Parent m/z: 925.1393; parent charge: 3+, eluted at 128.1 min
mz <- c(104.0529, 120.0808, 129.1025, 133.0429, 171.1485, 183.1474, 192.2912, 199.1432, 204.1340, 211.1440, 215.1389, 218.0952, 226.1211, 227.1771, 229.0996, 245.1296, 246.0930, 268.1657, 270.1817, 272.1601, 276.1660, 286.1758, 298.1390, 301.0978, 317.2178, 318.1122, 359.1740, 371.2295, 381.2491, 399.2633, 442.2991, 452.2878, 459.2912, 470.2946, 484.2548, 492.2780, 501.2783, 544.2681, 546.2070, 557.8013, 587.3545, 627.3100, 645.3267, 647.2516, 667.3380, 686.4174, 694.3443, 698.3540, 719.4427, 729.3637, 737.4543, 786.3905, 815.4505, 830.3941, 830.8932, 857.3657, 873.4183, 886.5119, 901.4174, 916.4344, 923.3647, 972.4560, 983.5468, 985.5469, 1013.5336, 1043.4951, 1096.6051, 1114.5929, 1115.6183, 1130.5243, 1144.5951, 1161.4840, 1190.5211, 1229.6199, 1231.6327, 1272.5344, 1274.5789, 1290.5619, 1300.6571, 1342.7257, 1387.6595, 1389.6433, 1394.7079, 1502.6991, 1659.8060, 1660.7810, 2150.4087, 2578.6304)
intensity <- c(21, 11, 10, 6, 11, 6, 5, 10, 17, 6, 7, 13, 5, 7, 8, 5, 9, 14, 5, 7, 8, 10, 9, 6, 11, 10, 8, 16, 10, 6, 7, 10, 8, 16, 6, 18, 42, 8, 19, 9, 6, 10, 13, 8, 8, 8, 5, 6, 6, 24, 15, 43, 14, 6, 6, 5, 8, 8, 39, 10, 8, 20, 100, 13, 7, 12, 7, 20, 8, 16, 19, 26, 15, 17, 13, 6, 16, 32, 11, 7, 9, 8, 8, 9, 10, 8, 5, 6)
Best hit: VVSIAPGIFETPMMADMPAEVQAALGK - 0.99
Modifications: none | Chemical formula: C123H201N29O37S3 | Mass error: +2.2 ppm | Share of listed intensity explained: 47% | Measured neutral mass: 2772.396 Da
Matched peaks: 104.0529 -> immonium M, 120.0808 -> immonium F, 129.1025 -> y1-H2O, 171.1485 -> a2, 199.1432 -> b2, 204.1340 -> y2, 268.1657 -> b3-H2O, 272.1601 -> internal SIA, 286.1758 -> b3, 298.1390 -> internal PAE, 317.2178 -> y3, 318.1122 -> internal MAD, 371.2295 -> y4-NH3, 381.2491 -> b4-H2O, 399.2633 -> b4, 442.2991 -> a5, 452.2878 -> b5-H2O, 459.2912 -> y5, 470.2946 -> b5, 492.2780 -> y10^2, 546.2070 -> internal PMMAD, 557.8013 -> y11^2, 587.3545 -> y6, 645.3267 -> internal PGIFET, 686.4174 -> y7, 719.4427 -> b8-H2O, 737.4543 -> b8, 815.4505 -> y8, 830.3941 -> y16^2, 830.8932 -> y16^2 13C, 886.5119 -> y9, 983.5468 -> y10, 1096.6051 -> b11-H2O, 1114.5929 -> b11, 1229.6199 -> y12, 1300.6571 -> y13, 1342.7257 -> b13, 1659.8060 -> b16
Likely also present: NMITGAAQMDGAILVC(cam)SAADGPMPQTR, 3+, precursor 926.09. Ions: 276.1660 -> y2, 359.1740 -> b3, 501.2783 -> y4, 786.3905 -> y7, 901.4174 -> y8, 972.4560 -> y9, 1043.4951 -> y10, 1130.5243 -> y11, 1274.5789 -> b13, 1290.5619 -> y12, 1387.6595 -> b14, 1502.6991 -> y14

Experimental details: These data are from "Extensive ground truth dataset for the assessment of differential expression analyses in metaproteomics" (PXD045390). The sample was digested using trypsin. Tandem mass spectra were obtained on Orbitrap Exploris 480 by means of HCD fragmentation.